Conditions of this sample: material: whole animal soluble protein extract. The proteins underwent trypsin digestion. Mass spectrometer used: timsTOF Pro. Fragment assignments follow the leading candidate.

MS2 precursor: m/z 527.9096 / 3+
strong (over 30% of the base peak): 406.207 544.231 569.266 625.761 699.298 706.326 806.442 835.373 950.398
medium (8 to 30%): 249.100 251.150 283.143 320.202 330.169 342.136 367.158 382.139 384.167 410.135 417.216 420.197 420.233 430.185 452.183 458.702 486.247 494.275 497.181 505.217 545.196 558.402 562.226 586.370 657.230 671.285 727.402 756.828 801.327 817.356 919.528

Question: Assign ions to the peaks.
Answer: internal HDE at 382.14 | y4 at 406.21 | y9++ at 544.23 | internal YHDE at 545.20 | y5 at 569.27 | y10++ at 625.76 | y11++ at 699.30 | y6 at 706.33 | y7-H2O at 817.36 | y7 at 835.37 | y8 at 950.40

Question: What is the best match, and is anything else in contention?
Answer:
* ALFYHDEHYGSSR (very strong)